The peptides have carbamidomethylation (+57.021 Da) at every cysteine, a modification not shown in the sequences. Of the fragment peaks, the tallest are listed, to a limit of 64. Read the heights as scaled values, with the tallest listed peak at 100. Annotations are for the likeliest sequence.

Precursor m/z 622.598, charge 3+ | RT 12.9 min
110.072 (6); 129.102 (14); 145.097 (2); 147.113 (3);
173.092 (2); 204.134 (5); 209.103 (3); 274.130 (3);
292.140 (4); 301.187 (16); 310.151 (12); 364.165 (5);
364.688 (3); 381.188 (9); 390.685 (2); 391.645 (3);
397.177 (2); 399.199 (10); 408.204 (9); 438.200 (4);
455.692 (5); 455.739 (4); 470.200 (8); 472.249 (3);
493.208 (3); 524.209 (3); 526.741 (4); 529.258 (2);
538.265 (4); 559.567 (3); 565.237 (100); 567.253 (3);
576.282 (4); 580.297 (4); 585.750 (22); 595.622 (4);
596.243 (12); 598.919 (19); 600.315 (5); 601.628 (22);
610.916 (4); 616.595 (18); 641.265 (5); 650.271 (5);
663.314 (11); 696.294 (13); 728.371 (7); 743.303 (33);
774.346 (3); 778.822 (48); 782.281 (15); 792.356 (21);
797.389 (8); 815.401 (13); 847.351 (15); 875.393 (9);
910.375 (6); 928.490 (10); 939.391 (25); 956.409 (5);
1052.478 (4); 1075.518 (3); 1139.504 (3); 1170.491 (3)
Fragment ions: 110.072 (imm H), 129.102 (y1-18), 145.097 (a2), 147.113 (y1), 173.092 (b2), 204.134 (y2), 292.140 (b3-18), 310.151 (b3), 364.165 (y3), 381.188 (b4), 391.645 (y6^2), 397.177 (b8^2), 455.692 (y7^2), 493.208 (y4), 565.237 (y14^3), 567.253 (b6), 585.750 (y9^2), 598.919 (y15^3), 616.595 (precursor-18^3), 641.265 (y10-18^2), 650.271 (y10^2), 696.294 (b7), 743.303 (y12^2), 778.822 (y13^2), 782.281 (y6), 847.351 (y14^2), 910.375 (y7), 956.409 (b9), 1170.491 (y9)
Proposed peptide: ATHAGEEPYKCEECGK
Match confidence: 99%
PTMs: only the fixed ones
Formula: C76H116N22O29S2
Calculated monoisotopic mass: 1864.7720 Da
Bond coverage: 13 of 15
Neutral mass: 1864.772 Da
Order taken from the database: G5-E6, C11-E12

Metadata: Experimental condition: run type: standard. Fragmented using HCD. Sample: chemically synthesised peptides.